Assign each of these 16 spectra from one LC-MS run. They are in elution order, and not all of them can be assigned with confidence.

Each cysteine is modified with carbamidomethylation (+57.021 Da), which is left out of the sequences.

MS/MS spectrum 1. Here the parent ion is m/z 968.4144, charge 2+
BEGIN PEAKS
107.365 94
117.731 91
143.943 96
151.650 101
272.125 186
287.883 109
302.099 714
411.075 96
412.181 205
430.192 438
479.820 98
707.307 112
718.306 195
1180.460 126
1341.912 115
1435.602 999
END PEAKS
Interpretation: ASAEAAPASGDSDVN(deam)MQDAK
Assignment confidence: 0.40
Other candidates: ASAEAAPASGDSDVNMQ(deam)DAK, probability 0.15; another sequence or form, probability 0.45
The fragments leave the site open.
Fragment assignments, taking the likeliest candidate: int(AEA) (272.13) | b5-H2O (412.18) | b5 (430.19) | y6 (707.31) | y14++ (718.31) | y11 (1180.46) | y14 (1435.60)

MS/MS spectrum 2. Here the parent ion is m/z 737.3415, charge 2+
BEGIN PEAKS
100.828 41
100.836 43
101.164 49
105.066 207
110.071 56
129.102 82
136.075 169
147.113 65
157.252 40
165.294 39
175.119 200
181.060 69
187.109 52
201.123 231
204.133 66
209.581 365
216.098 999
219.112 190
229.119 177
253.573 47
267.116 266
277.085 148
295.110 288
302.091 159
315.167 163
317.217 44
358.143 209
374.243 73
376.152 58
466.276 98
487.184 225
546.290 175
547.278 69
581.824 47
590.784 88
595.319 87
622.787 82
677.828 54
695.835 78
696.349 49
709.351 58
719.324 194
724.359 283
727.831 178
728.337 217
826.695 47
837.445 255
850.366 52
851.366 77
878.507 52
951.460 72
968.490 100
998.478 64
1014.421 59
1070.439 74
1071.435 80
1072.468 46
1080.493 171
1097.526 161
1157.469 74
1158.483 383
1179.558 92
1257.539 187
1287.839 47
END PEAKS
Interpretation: EVM(ox)EMLEEYKR picked at isotope +1
Assignment confidence: 0.99
Explained intensity: 35%
Cleavages seen: 8 of 10
Fragment assignments: imm. Y (136.08) | y1 (175.12) | a2 (201.12) | b2 (229.12) | b3-H2O (358.14) | b3 (376.15) | y3 (466.28) | b4-H2O (487.18) | y9-CH4SO++ (590.78) | y4 (595.32) | y9++ (622.79) | y5 (724.36) | prec-H2O++ (727.83) | prec-NH3++ (728.34) | y6 (837.45) | y7-NH3 (951.46) | y7 (968.49) | y8-NH3 (1080.49) | y8 (1097.53)

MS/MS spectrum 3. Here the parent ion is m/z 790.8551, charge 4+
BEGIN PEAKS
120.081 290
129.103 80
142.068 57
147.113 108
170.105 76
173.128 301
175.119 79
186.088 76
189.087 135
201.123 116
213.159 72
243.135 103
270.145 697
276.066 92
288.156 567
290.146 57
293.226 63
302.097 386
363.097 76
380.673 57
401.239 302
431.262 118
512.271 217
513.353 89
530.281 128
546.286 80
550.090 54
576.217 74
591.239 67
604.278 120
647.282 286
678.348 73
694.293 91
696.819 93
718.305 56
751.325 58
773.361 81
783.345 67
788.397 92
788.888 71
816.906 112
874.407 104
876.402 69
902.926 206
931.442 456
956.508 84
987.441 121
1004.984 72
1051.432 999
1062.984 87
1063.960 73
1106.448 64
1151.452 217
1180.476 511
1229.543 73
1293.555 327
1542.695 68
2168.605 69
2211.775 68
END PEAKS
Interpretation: KCSVEGQSCDFGGN(deam)GGYDGNLGEEQPLKR picked at isotope +1
Assignment confidence: 0.90
Explained intensity: 23%
Cleavages seen: 12 of 28
Fragment assignments: imm. F (120.08) | y1 (175.12) | int(SCD) (363.10) | y4 (513.35) | b10++ (576.22) | b5 (604.28) | y12++ (678.35) | y14++ (788.40) | y15++ (816.91) | y16++ (874.41) | b8 (876.40) | y17++ (902.93) | y18++ (931.44) | y8 (956.51) | y19++ (1004.98) | b10 (1151.45)

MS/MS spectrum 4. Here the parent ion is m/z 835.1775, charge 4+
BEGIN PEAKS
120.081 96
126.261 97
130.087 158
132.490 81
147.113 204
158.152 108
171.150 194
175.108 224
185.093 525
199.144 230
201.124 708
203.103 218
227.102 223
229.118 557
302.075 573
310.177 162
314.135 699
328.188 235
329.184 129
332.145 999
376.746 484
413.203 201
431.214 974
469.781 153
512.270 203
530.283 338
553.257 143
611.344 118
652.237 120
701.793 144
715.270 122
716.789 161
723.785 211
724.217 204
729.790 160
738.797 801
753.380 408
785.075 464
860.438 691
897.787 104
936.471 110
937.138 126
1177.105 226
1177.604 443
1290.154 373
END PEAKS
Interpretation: TTEVVVEPEPIEESKDDSVTVDADKPVRPR picked at isotope +1
Assignment confidence: 0.90
Explained intensity: 70%
Cleavages seen: 8 of 29
Fragment assignments: int(VV-CO) (171.15) | a2 (175.11) | b2-H2O (185.09) | int(VV) (199.14) | int(VT) (201.12) | b2 (203.10) | int(EP) (227.10) | int(EV) (229.12) | int(EVV-H2O) (310.18) | b3-H2O (314.14) | int(EVV) (328.19) | b3 (332.15) | y6++ (376.75) | b4-H2O (413.20) | b4 (431.21) | y8++ (469.78) | b5-H2O (512.27) | b5 (530.28) | b6-H2O (611.34) | y21+++ (785.08) | y23+++ (860.44) | y25+++ (936.47) | y21++ (1177.11) | y21++ isotope (1177.60) | y23++ (1290.15)

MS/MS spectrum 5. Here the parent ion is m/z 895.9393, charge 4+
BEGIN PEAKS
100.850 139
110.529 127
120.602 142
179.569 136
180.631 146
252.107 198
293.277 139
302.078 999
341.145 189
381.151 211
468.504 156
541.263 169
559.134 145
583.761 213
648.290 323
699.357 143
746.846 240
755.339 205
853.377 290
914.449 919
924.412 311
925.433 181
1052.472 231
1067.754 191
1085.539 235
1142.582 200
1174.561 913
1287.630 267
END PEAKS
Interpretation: NHEISNSAAQNELTLQPDQTVLPEEGSEGDKVK picked at isotope +3
Assignment confidence: 0.90
Explained intensity: 63%
Cleavages seen: 12 of 32
Protein: GBF-interacting protein 1 (GIP1, Q8VZS6)
Location: 315-347
Taxon: Arabidopsis thaliana
Fragment assignments: b2 (252.11) | int(QPD) (341.15) | b3 (381.15) | int(PDQTV) (541.26) | b11++ (583.76) | b12++ (648.29) | b14-NH3++ (746.85) | b14++ (755.34) | b8 (853.38) | y17++ (914.45) | b9 (924.41) | b10 (1052.47) | y20++ (1085.54) | y11 (1174.56) | y12 (1287.63)

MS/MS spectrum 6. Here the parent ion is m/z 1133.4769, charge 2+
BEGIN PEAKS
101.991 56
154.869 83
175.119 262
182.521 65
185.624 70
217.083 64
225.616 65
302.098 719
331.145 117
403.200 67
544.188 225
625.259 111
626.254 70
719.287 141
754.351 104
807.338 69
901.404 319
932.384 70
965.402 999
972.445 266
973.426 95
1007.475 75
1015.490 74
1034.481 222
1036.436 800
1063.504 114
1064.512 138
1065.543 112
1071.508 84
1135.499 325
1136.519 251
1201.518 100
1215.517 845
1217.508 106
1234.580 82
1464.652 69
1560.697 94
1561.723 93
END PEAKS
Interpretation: LGCYFCNDVVAPQDSM(ox)TDR picked at isotope +2
Assignment confidence: 0.90
Explained intensity: 41%
Cleavages seen: 7 of 18
Fragment assignments: y1 (175.12) | b3 (331.15) | y5 (625.26) | y8-CH4SO (901.40) | y8 (965.40) | y9 (1036.44) | y10-CH4SO (1071.51) | y10 (1135.50) | y11 (1234.58)

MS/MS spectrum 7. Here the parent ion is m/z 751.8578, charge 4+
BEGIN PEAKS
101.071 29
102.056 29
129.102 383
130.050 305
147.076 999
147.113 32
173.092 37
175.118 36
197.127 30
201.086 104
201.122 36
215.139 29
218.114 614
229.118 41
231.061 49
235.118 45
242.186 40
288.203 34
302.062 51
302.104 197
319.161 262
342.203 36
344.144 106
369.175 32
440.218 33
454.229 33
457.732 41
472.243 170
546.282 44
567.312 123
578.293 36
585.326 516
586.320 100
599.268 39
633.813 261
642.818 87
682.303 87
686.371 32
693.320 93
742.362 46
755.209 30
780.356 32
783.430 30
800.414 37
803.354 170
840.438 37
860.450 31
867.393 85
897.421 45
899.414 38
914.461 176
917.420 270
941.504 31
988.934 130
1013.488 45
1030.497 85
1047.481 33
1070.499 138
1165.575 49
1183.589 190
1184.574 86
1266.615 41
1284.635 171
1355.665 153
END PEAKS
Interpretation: KLDVETNNIEEIPHSISGCSSM(ox)EELR picked at isotope +1
Assignment confidence: 0.99
Explained intensity: 24%
Cleavages seen: 13 of 25
Fragment assignments: imm. E (102.06) | y1 (175.12) | b2 (242.19) | y2 (288.20) | int(DVE) (344.14) | b8++ (457.73) | y4 (546.28) | b5-H2O (567.31) | b5 (585.33) | b6 (686.37) | y5 (693.32) | y6 (780.36) | b7 (800.41) | y14++ (803.35) | y7 (867.39) | b8-NH3 (897.42) | b8 (914.46) | y17++ (988.93)

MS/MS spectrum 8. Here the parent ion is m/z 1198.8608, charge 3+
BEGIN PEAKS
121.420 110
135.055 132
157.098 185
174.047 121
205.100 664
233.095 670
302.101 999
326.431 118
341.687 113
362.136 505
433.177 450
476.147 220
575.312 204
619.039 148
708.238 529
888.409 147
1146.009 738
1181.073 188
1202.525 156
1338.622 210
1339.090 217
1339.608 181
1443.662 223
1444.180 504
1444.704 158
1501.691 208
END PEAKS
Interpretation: TMEACDPLGNTLPTSTESGPVECVENNDGNKEK picked at isotope +1
Assignment confidence: 0.45
Other candidates: TMEACDPLGN(deam)TLPTSTESGPVECVENNDGNKEK, probability 0.40
Deamidation and a 13C precursor both add about 1 Da.
Fragment assignments, taking the likeliest candidate: a2 (205.10) | b2 (233.10) | b3 (362.14) | b4 (433.18) | int(EACD) (476.15) | y5 (575.31) | b6 (708.24) | y16++ (888.41) | y21++ (1146.01) | y25++ (1338.62) | y27++ (1443.66) | b14 (1501.69)

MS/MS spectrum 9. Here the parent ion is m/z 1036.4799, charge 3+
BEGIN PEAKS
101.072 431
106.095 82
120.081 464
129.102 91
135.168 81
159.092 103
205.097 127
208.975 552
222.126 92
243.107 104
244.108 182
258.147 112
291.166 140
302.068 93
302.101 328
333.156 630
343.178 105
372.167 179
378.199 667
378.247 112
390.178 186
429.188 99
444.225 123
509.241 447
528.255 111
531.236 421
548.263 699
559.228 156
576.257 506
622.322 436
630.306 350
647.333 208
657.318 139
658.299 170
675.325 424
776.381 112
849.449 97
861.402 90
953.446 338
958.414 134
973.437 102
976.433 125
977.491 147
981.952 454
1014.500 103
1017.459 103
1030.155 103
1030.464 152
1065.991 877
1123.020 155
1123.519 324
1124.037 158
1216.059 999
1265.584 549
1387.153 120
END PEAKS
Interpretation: FGQGWVGENPAGPEEDDSQKQNILMSSGK picked at isotope +2
Assignment confidence: 0.50
Other candidates: FGQGWVGENPAGPEEDDSQKQNLLMSSGK picked at isotope +2, probability 0.50
These differ only by I and L, which have the same mass.
Fragment assignments, taking the likeliest candidate: imm. Q (101.07) | imm. F (120.08) | y1-H2O (129.10) | imm. W (159.09) | b2 (205.10) | int(QN) (243.11) | int(GW) (244.11) | y3 (291.17) | b3 (333.16) | int(GWV) (343.18) | b4-H2O (372.17) | y4 (378.20) | b4 (390.18) | int(GQGW) (429.19) | y5 (509.24) | a5 (548.26) | b5-NH3 (559.23) | b5 (576.26) | y6 (622.32) | a6 (647.33) | b6-H2O (657.32) | b6-NH3 (658.30) | b6 (675.33) | y8 (849.45) | b8 (861.40) | y17++ (953.45) | b9-NH3 (958.41) | y18-NH3++ (973.44) | y9 (977.49) | y18++ (981.95) | y19++ (1017.46) | prec-NH3+++ (1030.16) | y20++ (1065.99) | y21++ (1123.02) | y21++ isotope (1123.52) | y23++ (1216.06) | y24++ (1265.58) | y26++ (1387.15)

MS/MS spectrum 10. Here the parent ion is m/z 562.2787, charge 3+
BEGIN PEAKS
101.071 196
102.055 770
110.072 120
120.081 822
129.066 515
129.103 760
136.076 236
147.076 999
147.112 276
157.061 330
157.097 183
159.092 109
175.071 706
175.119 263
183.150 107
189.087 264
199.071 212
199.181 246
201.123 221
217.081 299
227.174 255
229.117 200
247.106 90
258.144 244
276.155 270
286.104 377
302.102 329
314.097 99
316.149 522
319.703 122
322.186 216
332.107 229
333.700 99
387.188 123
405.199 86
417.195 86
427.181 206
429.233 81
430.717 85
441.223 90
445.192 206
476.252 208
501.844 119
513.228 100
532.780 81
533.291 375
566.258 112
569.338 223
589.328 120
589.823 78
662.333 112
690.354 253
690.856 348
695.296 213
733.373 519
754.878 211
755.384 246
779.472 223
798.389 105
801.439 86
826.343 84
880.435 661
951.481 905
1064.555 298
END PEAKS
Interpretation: SSESDLLAFAEKEEK picked at isotope +2
Assignment confidence: 0.99
Explained intensity: 75%
Cleavages seen: 13 of 14
Fragment assignments: imm. E (102.06) | imm. F (120.08) | y1-H2O (129.10) | a2 (147.08) | y1 (147.11) | b2-H2O (157.06) | b2 (175.07) | int(SE-CO) (189.09) | int(SE-H2O) (199.07) | int(LL-CO) (199.18) | int(DL-CO) (201.12) | int(SE) (217.08) | int(LL) (227.17) | int(DL) (229.12) | y2-H2O (258.14) | y2 (276.16) | b3-H2O (286.10) | int(ESD-H2O) (314.10) | int(SDL) (316.15) | int(ESD) (332.11) | y3-H2O (387.19) | y3 (405.20) | int(SDLL) (429.23) | int(ESDL) (445.19) | y8++ (476.25) | y9++ (532.78) | y4 (533.29) | y10++ (589.33) | y5 (662.33) | y12++ (690.35) | y12++ isotope (690.86) | y6 (733.37) | y13++ (754.88) | y13++ isotope (755.38) | y14++ (798.39) | y7 (880.44) | y8 (951.48) | y9 (1064.56)

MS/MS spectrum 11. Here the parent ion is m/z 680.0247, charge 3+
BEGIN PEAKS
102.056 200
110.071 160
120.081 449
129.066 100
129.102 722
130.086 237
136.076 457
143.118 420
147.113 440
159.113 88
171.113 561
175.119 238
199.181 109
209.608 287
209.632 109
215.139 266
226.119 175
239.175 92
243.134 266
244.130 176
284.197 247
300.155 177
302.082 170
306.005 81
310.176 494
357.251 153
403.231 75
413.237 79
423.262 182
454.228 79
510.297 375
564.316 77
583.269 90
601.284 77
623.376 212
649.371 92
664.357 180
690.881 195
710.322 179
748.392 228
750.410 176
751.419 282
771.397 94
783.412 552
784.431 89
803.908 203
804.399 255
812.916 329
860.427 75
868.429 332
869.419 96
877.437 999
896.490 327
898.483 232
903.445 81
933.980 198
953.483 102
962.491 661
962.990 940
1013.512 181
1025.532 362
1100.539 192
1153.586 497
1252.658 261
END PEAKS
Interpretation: LGIEEDKVQELCLSLYK picked at isotope +1
Assignment confidence: 0.99
Explained intensity: 72%
Cleavages seen: 16 of 16
Fragment assignments: imm. E (102.06) | y1-H2O (129.10) | y1-NH3 (130.09) | imm. Y (136.08) | a2 (143.12) | y1 (147.11) | b2 (171.11) | int(IE-CO) (215.14) | int(IE) (243.13) | int(DK) (244.13) | b3 (284.20) | int(GIE) (300.16) | y2 (310.18) | b4 (413.24) | y3 (423.26) | y4 (510.30) | y5 (623.38) | y11++ (690.88) | y12++ (748.39) | y6 (783.41) | y13-H2O++ (803.91) | y13-NH3++ (804.40) | y13++ (812.92) | y14-H2O++ (868.43) | y14++ (877.44) | y7 (896.49) | y15++ (933.98) | y16-H2O++ (953.48) | y16++ (962.49) | y16++ isotope (962.99) | y8 (1025.53) | y9 (1153.59) | y10 (1252.66)

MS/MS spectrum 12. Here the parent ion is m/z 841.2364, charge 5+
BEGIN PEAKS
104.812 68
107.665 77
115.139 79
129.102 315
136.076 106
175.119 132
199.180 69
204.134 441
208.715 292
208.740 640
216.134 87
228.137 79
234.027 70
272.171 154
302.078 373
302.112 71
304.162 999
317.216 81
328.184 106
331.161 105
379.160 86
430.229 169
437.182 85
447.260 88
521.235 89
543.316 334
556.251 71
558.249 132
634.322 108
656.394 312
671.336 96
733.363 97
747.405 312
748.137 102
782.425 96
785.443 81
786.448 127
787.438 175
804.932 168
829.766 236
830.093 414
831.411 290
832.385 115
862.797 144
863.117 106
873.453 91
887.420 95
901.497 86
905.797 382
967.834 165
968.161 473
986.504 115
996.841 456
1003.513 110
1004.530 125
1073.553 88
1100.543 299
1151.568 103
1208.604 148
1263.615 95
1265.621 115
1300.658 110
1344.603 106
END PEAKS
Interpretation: SKDVIISGGENISSVEVENVVYHHPAVLEASVVARPDER picked at isotope +1
Assignment confidence: 0.80
Other candidates: SKDVIISGGENISSVEVEN(deam)VVYHHPAVLEASVVARPDER, probability 0.05
Deamidation and a 13C precursor both add about 1 Da.
Fragment assignments, taking the likeliest candidate: imm. Y (136.08) | y1 (175.12) | b2 (216.13) | y2 (304.16) | int(DVI) (328.18) | b3 (331.16) | b4 (430.23) | b5 (543.32) | b6 (656.39) | y14-H2O++ (747.41) | y15++ (804.93) | y22+++ (829.77) | y22+++ isotope (830.09) | y23+++ (862.80) | y16++ (873.45) | y24+++ (905.80) | y26+++ (967.83) | y26+++ isotope (968.16) | b10 (986.50) | y27+++ (996.84) | b11 (1100.54) | b22-NH3++ (1151.57) | b13 (1300.66)

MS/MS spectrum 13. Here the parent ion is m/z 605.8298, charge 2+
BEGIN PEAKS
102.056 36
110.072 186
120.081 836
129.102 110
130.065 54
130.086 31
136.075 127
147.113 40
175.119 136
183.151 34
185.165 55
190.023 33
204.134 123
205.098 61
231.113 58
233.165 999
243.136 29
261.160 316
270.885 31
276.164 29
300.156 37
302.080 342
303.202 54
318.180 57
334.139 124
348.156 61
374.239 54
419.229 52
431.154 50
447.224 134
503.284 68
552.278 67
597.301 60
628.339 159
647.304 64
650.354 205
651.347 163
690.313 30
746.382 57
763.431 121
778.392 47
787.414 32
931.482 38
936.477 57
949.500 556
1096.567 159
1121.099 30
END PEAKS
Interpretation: IFGEIFEAVGK picked at isotope +1
Assignment confidence: 0.99
Explained intensity: 69%
Cleavages seen: 10 of 10
Fragment assignments: imm. E (102.06) | imm. F (120.08) | y1-H2O (129.10) | y1-NH3 (130.09) | y1 (147.11) | y2 (204.13) | int(FG) (205.10) | a2 (233.17) | y5-H2O++ (243.14) | b2 (261.16) | int(GEI) (300.16) | y3 (303.20) | b3 (318.18) | int(FGE) (334.14) | int(FEA) (348.16) | y4 (374.24) | a4 (419.23) | b4 (447.22) | y5 (503.28) | y6 (650.35) | y7 (763.43) | y9-H2O (931.48) | y9 (949.50) | y10 (1096.57)

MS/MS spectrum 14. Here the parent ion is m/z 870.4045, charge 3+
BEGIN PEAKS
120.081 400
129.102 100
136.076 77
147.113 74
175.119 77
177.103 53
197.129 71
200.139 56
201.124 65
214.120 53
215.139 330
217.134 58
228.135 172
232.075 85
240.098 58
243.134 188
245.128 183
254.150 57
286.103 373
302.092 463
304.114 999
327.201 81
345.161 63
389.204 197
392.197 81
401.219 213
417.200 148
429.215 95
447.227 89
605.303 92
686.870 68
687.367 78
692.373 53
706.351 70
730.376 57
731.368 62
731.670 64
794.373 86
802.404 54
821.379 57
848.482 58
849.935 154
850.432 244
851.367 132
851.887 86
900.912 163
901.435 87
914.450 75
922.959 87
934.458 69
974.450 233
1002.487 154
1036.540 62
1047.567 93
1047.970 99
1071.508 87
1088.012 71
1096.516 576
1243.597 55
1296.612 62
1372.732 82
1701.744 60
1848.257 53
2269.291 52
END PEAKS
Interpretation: TSDLPFFVNSNEWHLDTSAGASGR picked at isotope +1
Assignment confidence: 0.99
Explained intensity: 54%
Cleavages seen: 14 of 23
Fragment assignments: imm. F (120.08) | y1 (175.12) | int(VN) (214.12) | int(PF-CO) (217.13) | int(PF) (245.13) | b3-H2O (286.10) | b3 (304.11) | y8-NH3++ (345.16) | a4 (389.20) | int(PFF) (392.20) | b4 (417.20) | y5-H2O (429.22) | y5 (447.23) | y7 (605.30) | y8 (706.35) | y15++ (794.37) | y9 (821.38) | y16++ (851.37) | y17++ (900.91) | y10 (934.46) | y18++ (974.45) | y19++ (1047.97) | y11 (1071.51) | y20-NH3++ (1088.01) | y20++ (1096.52) | y16 (1701.74)

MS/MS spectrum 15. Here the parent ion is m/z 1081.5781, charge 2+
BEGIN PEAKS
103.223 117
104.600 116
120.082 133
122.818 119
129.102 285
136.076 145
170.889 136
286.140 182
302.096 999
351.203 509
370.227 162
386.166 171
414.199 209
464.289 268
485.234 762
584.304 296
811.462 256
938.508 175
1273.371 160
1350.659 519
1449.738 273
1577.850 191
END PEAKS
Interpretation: AVDAGAVKVEVTEAEVELGFK picked at isotope +1
Assignment confidence: 0.90
Explained intensity: 66%
Cleavages seen: 8 of 20
Fragment assignments: imm. F (120.08) | y1-H2O (129.10) | b3 (286.14) | y3 (351.20) | b5 (414.20) | y4 (464.29) | b6 (485.23) | b7 (584.30) | b9 (811.46) | y18++ (938.51) | y12 (1350.66) | y13 (1449.74) | y14 (1577.85)

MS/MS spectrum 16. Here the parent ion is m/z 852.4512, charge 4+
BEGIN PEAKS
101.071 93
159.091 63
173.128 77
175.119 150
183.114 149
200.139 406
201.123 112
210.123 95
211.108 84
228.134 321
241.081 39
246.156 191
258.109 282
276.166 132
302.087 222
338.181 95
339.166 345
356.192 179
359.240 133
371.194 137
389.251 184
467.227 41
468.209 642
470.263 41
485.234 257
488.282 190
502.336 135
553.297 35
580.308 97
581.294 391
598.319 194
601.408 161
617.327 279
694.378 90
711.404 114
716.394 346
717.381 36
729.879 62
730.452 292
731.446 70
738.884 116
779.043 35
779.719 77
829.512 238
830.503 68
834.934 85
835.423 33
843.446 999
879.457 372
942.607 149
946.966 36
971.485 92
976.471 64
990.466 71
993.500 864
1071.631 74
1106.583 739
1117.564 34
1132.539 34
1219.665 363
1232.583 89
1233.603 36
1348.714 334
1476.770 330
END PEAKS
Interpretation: TVINSKDDEGWAPLHSAASIGNAELVEVLLTR picked at isotope +1
Assignment confidence: 0.90
Explained intensity: 28%
Cleavages seen: 14 of 31
Protein: Putative ankyrin (At2g03430, Q9ZQ79)
Location: 74-105
Taxon: Arabidopsis thaliana
Fragment assignments: imm. W (159.09) | a2 (173.13) | y1 (175.12) | b2-H2O (183.11) | b2 (201.12) | y2 (276.17) | int(LHS) (338.18) | int(IGNA) (356.19) | b7-NH3++ (371.19) | y3 (389.25) | y4 (502.34) | y5 (601.41) | y6 (730.45) | b23+++ (779.04) | y7 (829.51) | y8 (942.61) | b18++ (946.97) | b19++ (990.47) | y28+++ (993.50) | y9 (1071.63) | b22++ (1132.54) | b24++ (1232.58)

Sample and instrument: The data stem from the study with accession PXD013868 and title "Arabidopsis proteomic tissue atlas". Material from Arabidopsis thaliana was analysed. Atlas of the proteome and phosphoproteome of 30 tissues of Arabidopsis thaliana Col-0, with protein complex profiling by size-exclusion chromatography in leaf, flower and root, and a seed protein chase experiment with cycloheximide or MG132 over 8 to 24 h. Each sample was deeply fractionated offline, so runs are fractions of samples. Tissues homogenized, trypsin digested; full proteome fractionated by hydrophilic strong anion exchange (24 fractions), phosphopeptides IMAC-enriched and basic RP fractionated; native SEC (Superose 6, 80 fractions); DDA on Q Exactive HF. Recorded for this sample: strain: Columbia-0; genotype: wild type. Cleavage enzyme: trypsin. Acquisition: HCD on Q Exactive HF.